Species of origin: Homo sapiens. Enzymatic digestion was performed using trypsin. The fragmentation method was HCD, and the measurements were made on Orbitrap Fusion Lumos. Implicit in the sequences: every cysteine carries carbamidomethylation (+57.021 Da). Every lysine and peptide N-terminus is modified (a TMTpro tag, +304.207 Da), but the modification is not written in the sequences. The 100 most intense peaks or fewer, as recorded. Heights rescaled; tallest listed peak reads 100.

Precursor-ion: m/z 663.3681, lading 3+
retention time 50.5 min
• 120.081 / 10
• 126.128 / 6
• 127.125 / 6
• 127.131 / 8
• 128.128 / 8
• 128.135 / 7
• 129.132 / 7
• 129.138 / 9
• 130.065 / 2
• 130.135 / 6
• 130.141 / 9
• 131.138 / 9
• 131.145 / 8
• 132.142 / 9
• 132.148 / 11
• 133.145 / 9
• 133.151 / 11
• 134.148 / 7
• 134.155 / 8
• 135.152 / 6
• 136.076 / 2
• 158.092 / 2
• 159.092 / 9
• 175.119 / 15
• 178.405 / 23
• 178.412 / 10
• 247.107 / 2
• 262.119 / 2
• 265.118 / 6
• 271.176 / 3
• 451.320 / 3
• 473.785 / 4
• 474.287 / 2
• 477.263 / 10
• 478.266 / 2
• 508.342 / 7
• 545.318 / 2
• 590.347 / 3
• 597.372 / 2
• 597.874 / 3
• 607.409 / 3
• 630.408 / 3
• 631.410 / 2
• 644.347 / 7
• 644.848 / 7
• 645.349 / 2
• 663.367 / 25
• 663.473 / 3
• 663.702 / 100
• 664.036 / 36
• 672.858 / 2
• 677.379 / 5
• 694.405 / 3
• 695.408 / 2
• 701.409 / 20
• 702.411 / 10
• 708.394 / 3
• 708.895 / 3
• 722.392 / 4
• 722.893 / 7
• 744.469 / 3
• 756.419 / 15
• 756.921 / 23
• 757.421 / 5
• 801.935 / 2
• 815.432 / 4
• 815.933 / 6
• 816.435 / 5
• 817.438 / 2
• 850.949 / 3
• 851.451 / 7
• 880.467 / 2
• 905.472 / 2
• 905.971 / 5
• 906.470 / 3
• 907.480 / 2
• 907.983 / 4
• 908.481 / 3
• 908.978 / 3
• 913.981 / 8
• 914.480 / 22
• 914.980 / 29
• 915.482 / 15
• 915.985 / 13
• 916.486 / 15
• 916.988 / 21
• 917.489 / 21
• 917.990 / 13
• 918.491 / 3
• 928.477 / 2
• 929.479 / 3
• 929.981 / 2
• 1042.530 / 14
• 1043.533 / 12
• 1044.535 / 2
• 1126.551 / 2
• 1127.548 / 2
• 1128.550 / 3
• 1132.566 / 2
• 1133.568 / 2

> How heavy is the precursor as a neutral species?
The neutral mass is 1987.082 Da, from (m/z − 1.00728) × 3.

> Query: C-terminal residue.
Arginine, R.

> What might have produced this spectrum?
GDLSLRPEDGVWALR (prob. 0.99)

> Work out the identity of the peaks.
175.12: y1+ | 545.32: y4+ | 701.41: y6+ | 1042.53: y9+ | 756.42: y13++ | 477.26: b2+ | 590.35: b3+ | 677.38: b4+ | 473.79: b6++ | 644.35: b9++ | 672.86: b10++ | 722.39: b11++ | 815.43: b12++ | 850.95: b13++ | 158.09: y1-NH3+ | 271.18: y2-NH3+ | 663.37: p+++ | 159.09: imm W | 126.13: reporter ion | 127.13: reporter ion | 127.13: reporter ion | 128.13: reporter ion | 128.14: reporter ion | 129.13: reporter ion | 129.14: reporter ion | 130.14: reporter ion | 130.14: reporter ion | 131.14: reporter ion | 131.15: reporter ion | 132.14: reporter ion | 132.15: reporter ion | 133.15: reporter ion | 133.15: reporter ion | 134.15: reporter ion | 134.16: reporter ion | 135.15: reporter ion | 474.29: b6++ iso1 | 478.27: b2+ iso1 | 644.85: b9++ iso1 | 645.35: b9++ iso2 | 702.41: y6+ iso1 | 756.92: y13++ iso1 | 757.42: y13++ iso2 | 815.93: b12++ iso1 | 816.44: b12++ iso2 | 1043.53: y9+ iso1 | 1044.54: y9+ iso2